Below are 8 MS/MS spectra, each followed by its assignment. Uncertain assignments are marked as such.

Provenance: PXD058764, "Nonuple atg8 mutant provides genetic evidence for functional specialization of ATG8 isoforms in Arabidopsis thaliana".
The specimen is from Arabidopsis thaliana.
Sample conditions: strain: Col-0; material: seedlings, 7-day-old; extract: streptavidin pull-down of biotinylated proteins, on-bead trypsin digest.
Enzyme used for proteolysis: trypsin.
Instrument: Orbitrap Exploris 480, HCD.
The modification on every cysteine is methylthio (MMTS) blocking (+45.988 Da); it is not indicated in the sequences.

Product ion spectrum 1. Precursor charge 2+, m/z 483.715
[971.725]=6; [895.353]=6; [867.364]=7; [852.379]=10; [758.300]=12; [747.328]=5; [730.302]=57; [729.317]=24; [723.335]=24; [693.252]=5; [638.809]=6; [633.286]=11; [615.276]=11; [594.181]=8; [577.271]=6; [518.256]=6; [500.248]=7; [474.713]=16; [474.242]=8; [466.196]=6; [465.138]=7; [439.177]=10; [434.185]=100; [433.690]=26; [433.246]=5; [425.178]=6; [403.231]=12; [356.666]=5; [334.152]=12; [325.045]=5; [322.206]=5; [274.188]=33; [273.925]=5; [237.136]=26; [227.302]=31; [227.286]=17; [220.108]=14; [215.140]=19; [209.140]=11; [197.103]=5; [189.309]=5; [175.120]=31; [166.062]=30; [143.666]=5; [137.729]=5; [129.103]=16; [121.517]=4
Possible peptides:
* VHN[Ammonia-loss]DDEVR [75%]
Explained peaks: y(1) (175.120), a(2) (209.140), b(2) (237.136), y(2) (274.188), b(3) (334.152), y(3) (403.231), y(7)-H2O²⁺ (425.178), y(7)²⁺ (434.185), int(HN[Ammonia-loss]DD) (465.138), prec-H2O²⁺ (474.713), y(4)-H2O (500.248), y(4) (518.256), y(5)-H2O (615.276), y(5) (633.286), b(6) (693.252), y(6) (730.302), y(7) (867.364)

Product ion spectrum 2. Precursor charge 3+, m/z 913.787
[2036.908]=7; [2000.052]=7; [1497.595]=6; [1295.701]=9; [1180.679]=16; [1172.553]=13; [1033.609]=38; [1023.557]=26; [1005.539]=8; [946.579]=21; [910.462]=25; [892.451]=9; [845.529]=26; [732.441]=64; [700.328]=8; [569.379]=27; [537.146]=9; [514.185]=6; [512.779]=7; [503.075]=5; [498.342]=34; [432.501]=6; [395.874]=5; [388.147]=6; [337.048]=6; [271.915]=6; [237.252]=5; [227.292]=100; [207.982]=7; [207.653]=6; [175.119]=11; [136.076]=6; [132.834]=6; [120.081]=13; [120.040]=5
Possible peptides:
* EEN[Deamidated]ARVPIICTGNDFSTLYAPLIR [90%]
Calculated monoisotopic mass: 2738.3408 Da | Explained intensity: 65% | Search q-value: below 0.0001
Explained peaks: imm. F (120.081), imm. Y (136.076), y(1) (175.119), int(TGND) (388.147), y(4) (498.342), y(5) (569.379), b(6) (700.328), y(6) (732.441), y(7) (845.529), b(8)-H2O (892.451), b(8) (910.462), y(8) (946.579), b(9)-H2O (1005.539), b(9) (1023.557), y(9) (1033.609), b(10) (1172.553), y(10) (1180.679), y(11) (1295.701)

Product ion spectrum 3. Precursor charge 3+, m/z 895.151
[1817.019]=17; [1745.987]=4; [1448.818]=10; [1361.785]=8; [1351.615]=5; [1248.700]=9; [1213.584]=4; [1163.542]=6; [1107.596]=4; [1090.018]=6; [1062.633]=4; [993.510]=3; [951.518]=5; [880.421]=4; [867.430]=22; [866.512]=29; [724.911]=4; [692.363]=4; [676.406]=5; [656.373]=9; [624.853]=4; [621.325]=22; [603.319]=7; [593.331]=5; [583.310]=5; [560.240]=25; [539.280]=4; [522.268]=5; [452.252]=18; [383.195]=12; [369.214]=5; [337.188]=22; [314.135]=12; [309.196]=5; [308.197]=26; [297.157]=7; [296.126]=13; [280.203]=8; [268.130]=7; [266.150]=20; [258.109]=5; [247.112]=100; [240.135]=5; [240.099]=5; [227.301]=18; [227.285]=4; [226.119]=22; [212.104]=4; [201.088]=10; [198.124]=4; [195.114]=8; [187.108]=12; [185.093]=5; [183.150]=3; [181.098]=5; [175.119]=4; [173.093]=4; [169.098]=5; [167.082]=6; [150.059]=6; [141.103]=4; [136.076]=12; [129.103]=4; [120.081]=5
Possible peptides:
* KIGAATNPIPVADISPTVAPPIPSEPM [90%]
Calculated monoisotopic mass: 2682.4302 Da | Explained intensity: 57% | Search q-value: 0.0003 | Cleavage: one end was not made by the enzyme
Explained peaks: b(3)-H2O²⁺ (141.103), y(1) (150.059), y(2) (247.112), int(APP) (266.150), int(PSE-H2O) (296.126), int(PIP) (308.197), int(PSE) (314.135), int(PTVA) (369.214), int(PVAD) (383.195), y(5) (560.240), int(PVADIS) (583.310), int(PIPVAD) (593.331), int(PPIPSE) (621.325), b(13)²⁺ (624.853), b(7) (656.373), b(15)²⁺ (724.911), b(9) (866.512), y(8) (867.430), b(11) (1062.633), b(13) (1248.700), b(14) (1361.785), b(15) (1448.818), b(18) (1745.987), b(19) (1817.019)

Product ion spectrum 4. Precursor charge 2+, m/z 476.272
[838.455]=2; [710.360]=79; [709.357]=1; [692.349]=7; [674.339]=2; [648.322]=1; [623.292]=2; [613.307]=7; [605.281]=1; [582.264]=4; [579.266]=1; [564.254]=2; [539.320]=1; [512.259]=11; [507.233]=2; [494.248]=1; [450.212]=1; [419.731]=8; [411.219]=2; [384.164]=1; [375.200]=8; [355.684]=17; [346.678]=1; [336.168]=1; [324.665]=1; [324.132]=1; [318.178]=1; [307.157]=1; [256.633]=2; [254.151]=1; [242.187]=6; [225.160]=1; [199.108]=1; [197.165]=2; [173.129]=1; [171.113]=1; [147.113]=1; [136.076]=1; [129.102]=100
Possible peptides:
* IKPTHGGGGK [99%]
Calculated monoisotopic mass: 950.5298 Da | Explained intensity: 91% | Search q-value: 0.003 | Cleavage: one end was not made by the enzyme
Explained peaks: y(1)-H2O (129.102), y(1) (147.113), int(PT-CO) (171.113), int(PT) (199.108), b(2)-NH3 (225.160), b(2) (242.187), y(6)²⁺ (256.633), y(7)²⁺ (307.157), y(4) (318.178), int(PTH) (336.168), y(8)-H2O²⁺ (346.678), y(8)²⁺ (355.684), y(5) (375.200), y(9)-NH3²⁺ (411.219), y(9)²⁺ (419.731), int(PTHGG) (450.212), int(PTHGGG) (507.233), y(6) (512.259), y(7) (613.307), y(8)-H2O (692.349), y(8) (710.360), y(9) (838.455)

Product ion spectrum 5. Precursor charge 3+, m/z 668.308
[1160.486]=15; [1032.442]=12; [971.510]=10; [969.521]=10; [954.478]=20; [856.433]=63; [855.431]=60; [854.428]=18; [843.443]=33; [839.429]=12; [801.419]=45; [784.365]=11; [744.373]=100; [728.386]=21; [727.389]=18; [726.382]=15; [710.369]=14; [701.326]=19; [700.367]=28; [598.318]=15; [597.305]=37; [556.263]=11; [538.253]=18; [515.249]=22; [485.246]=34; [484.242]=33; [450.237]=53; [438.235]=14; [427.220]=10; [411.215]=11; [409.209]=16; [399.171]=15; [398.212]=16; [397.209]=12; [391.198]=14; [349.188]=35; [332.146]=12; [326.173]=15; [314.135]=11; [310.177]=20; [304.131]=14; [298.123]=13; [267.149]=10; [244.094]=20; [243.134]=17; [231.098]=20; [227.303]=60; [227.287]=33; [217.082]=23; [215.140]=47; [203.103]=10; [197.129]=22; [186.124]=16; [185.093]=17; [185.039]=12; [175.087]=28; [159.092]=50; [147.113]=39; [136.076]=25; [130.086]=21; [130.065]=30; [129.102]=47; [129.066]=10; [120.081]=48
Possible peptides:
* GKEEAWTDDQVFFTW[Oxidation]K [90%]
Calculated monoisotopic mass: 2001.9109 Da | Explained intensity: 37% | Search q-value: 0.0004
Explained peaks: imm. F (120.081), y(1)-H2O (129.102), y(1)-NH3 (130.086), y(1) (147.113), imm. W (159.092), b(2) (186.124), y(2) (349.188), y(3) (450.237), b(5) (515.249), y(4) (597.305), b(6) (701.326), y(5) (744.373), b(7)-H2O (784.365), y(6) (843.443), y(7)-NH3 (954.478), y(7) (971.510), b(9) (1032.442), b(10) (1160.486)

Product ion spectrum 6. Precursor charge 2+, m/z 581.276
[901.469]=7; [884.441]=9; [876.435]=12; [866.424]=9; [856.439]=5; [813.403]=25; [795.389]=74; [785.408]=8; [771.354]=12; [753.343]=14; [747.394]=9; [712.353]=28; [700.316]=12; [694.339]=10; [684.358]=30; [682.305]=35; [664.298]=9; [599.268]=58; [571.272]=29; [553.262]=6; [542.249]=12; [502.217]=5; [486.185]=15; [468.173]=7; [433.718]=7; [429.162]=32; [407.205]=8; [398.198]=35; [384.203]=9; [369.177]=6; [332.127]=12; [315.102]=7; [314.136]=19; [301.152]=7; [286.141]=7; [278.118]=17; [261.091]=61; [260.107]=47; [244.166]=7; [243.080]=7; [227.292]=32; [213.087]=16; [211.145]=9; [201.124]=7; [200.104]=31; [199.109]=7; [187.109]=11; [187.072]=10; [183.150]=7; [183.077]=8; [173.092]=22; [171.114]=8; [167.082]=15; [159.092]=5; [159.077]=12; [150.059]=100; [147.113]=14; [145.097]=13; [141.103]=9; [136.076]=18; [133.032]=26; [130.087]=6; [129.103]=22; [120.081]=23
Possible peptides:
* LPTDDGLTAQM [99%]
Calculated monoisotopic mass: 1160.5383 Da | Explained intensity: 54% | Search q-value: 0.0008 | Cleavage: one end was not made by the enzyme
Explained peaks: y(1) (150.059), a(2) (183.150), b(2) (211.145), y(2)-H2O (260.107), y(2)-NH3 (261.091), y(2) (278.118), int(DGL) (286.141), int(TAQ) (301.152), int(PTD) (314.136), y(3)-NH3 (332.127), int(PTDD) (429.162), int(PTDDG) (486.185), b(5) (542.249), a(6) (571.272), b(6) (599.268), a(7) (684.358), b(7)-H2O (694.339), b(7) (712.353), a(8) (785.408), b(8)-H2O (795.389), b(8) (813.403), a(9) (856.439), b(9)-H2O (866.424), b(9) (884.441)

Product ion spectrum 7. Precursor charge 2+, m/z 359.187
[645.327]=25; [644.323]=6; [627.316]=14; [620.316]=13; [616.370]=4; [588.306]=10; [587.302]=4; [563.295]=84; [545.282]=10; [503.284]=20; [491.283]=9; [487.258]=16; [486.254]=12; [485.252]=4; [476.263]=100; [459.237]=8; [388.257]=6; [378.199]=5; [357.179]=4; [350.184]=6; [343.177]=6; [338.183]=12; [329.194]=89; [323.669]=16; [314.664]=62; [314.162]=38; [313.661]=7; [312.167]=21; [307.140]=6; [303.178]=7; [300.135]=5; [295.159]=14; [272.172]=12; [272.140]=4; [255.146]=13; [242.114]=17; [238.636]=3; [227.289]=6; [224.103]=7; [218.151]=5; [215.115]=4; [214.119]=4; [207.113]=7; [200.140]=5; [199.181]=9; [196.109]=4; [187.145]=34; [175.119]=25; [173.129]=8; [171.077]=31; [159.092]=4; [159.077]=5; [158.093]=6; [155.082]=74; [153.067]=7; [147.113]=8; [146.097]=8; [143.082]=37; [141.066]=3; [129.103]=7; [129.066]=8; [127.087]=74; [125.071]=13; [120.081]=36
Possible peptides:
* [Delta:H(2)C(2)]-AGSFGPR [90%]
Calculated monoisotopic mass: 716.3606 Da | Explained intensity: 53% | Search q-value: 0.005
Explained peaks: imm. F (120.081), a(2) (127.087), b(2) (155.082), y(1)-NH3 (158.093), y(1) (175.119), a(3) (214.119), b(3)-H2O (224.103), y(4)²⁺ (238.636), b(3) (242.114), y(2)-NH3 (255.146), y(2) (272.172), y(3)-NH3 (312.167), y(3) (329.194), prec-H2O²⁺ (350.184), y(4)-NH3 (459.237), y(4) (476.263), y(5)-H2O (545.282), y(5) (563.295), y(6) (620.316)

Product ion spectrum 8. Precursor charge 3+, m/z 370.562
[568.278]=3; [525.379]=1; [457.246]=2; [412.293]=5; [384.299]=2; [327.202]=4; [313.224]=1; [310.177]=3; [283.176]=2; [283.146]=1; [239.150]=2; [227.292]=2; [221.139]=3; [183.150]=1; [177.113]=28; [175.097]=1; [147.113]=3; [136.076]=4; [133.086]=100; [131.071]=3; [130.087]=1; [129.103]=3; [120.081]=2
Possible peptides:
* KLAVLQFYK [90%]
Calculated monoisotopic mass: 1108.6645 Da | Explained intensity: 17% | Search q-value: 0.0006 | Cleavage: one end was not made by the enzyme
Explained peaks: imm. F (120.081), y(1)-H2O (129.103), y(1)-NH3 (130.087), imm. Y (136.076), y(1) (147.113), y(2) (310.177), b(3) (313.224), a(4) (384.299), b(4) (412.293), y(3) (457.246), b(5) (525.379), y(4)-NH3 (568.278)